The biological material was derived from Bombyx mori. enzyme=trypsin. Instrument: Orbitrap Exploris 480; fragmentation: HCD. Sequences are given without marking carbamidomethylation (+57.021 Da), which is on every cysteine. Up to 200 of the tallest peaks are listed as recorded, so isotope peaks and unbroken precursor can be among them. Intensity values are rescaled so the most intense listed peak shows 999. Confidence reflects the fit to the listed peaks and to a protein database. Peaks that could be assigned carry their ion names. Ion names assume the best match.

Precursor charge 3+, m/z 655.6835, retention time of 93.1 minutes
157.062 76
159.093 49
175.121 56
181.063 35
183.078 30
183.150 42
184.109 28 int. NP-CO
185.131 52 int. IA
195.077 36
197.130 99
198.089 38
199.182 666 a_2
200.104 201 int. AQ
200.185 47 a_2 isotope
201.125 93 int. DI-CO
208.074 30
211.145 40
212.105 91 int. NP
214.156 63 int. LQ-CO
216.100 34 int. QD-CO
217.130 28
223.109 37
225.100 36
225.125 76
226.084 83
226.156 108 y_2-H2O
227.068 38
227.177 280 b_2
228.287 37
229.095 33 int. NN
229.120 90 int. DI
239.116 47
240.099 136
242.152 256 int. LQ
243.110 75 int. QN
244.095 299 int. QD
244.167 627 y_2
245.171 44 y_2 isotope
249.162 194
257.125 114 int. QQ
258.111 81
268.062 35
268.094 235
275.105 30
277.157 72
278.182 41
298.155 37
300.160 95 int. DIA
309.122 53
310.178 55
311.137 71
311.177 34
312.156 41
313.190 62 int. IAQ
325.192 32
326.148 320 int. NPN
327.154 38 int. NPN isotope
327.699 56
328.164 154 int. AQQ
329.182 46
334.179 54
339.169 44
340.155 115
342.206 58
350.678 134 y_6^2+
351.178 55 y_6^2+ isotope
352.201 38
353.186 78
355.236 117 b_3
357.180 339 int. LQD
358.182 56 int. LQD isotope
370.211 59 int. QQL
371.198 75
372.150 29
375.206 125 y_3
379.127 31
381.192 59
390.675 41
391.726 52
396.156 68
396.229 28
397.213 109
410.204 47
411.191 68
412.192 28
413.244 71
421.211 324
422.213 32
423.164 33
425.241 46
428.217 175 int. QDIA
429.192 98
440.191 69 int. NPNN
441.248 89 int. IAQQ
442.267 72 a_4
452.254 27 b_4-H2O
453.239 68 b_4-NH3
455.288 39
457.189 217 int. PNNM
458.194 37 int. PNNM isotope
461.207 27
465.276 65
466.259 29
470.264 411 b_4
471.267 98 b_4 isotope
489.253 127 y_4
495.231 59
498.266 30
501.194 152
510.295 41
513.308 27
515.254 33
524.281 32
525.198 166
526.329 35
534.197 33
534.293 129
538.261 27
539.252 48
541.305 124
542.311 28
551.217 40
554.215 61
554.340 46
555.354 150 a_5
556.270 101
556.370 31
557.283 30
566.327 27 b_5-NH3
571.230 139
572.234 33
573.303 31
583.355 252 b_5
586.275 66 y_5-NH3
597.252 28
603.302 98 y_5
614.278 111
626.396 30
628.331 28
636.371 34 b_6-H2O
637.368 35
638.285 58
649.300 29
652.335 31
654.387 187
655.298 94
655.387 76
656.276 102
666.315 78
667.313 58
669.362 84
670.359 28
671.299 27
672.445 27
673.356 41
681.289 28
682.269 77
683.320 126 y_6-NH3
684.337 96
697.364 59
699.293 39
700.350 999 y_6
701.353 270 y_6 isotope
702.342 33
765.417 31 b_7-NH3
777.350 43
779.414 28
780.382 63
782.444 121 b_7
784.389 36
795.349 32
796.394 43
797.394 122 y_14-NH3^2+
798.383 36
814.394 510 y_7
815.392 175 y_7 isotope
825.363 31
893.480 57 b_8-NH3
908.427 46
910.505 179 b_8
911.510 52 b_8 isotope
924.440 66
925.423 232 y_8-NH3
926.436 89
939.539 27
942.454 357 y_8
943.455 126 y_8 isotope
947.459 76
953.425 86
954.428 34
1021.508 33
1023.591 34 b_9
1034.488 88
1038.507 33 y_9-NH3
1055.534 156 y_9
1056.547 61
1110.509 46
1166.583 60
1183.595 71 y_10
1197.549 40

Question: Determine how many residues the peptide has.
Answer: Its length is 17 residues.

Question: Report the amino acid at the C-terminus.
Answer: The residue is lysine (K).

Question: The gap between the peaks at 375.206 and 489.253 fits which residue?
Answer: The spacing of 114.047 matches asparagine (N), whose residue mass is 114.043.

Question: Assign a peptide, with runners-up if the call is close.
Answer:
1. ILQDIAQQLQNPNNMPK - 99%

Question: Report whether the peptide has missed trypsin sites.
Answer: No, none.

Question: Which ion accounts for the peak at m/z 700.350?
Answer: Identity of m/z 700.350: y_6 - the last 6 residues (PNNMPK), charge 1+.

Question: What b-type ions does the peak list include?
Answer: b2, b3, b4, b5, b7, b8 and b9.

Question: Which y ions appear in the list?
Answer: y2, y3, y4, y5, y6, y7, y8, y9 and y10.